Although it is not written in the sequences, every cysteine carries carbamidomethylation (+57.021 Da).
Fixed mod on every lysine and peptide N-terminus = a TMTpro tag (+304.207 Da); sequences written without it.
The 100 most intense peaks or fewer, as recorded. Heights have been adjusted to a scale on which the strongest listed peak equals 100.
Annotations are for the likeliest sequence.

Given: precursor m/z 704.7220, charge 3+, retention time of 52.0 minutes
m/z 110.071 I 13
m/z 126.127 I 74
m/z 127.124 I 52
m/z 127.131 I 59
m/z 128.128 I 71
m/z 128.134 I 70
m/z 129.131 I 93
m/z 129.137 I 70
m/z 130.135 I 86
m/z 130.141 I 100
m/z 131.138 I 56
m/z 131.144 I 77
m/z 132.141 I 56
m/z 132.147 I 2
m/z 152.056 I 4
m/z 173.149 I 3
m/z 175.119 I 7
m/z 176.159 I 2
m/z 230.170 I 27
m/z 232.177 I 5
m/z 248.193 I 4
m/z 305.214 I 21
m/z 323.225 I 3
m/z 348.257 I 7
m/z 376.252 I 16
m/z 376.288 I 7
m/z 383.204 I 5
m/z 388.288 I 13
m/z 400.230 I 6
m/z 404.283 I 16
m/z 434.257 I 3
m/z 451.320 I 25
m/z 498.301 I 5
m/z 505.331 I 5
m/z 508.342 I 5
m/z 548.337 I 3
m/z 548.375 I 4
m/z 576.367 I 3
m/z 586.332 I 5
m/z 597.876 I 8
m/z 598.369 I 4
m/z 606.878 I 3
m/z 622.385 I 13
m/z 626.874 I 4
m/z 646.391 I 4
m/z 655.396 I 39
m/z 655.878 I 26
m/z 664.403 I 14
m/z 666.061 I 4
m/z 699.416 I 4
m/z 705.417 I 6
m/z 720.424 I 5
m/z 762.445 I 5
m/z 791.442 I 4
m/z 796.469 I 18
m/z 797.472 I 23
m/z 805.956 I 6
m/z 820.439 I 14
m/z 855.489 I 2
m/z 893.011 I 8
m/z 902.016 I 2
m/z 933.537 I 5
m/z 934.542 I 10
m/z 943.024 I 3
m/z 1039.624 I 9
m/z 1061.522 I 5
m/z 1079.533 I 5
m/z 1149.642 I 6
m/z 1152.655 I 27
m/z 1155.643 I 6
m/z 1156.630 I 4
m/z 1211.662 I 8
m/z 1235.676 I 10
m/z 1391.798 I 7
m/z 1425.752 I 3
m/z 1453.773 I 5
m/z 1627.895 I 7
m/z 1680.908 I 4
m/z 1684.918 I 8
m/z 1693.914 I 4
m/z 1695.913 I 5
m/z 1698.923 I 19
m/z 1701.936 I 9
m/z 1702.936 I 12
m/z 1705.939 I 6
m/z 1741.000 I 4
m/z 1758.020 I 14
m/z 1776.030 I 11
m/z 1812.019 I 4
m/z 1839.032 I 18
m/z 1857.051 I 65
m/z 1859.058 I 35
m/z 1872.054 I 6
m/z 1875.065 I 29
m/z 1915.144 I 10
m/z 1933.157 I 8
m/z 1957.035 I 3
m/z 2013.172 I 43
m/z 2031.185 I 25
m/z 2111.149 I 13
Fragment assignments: reporter ion = 130.141, reporter ion = 129.131, reporter ion = 130.135, reporter ion = 131.144, reporter ion = 126.127, reporter ion = 128.128, reporter ion = 129.137, reporter ion = 128.134, reporter ion = 127.131, reporter ion = 132.141, reporter ion = 131.138, reporter ion = 127.124, y(1) = 451.320, tag ion = 305.214, b(1) = 404.283, b(5) = 820.439, y(3) = 622.385, y(6)-H3PO4++ = 597.876, a(1) = 376.288, y(10)-H3PO4++ = 805.956, b(2) = 505.331, y(5)-H3PO4 = 762.445, a(3) = 548.375, b(6)++ = 626.874, b(3) = 576.367, y(2)-NH3 = 548.337, reporter ion = 132.147
Proposed peptide: VTAEDKGT[+79.9663]GNK [99%]
PTMs: phosphorylation on T8 | Elemental formula: C69[13C]21H154N17[15N]6O31P | Monoisotopic mass: 2111.1445 Da | Error: -0.2 ppm | Bond coverage: 7 of 10 | Source protein: Endoplasmic reticulum chaperone BiP (Hspa5, P20029) | Protein positions: 512-522 | Species: Mus musculus | Stretches of unproven order: E4-D5, G7-T8, G9-N10

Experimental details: Sampled organism(s): Mus musculus. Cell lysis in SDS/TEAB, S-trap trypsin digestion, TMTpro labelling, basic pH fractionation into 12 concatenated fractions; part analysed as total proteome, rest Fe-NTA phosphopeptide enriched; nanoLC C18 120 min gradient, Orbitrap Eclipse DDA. Sample details: material: chondrocytes; extract: phosphopeptide enriched (Fe-NTA); fraction: 04. Proteolysis was carried out with trypsin.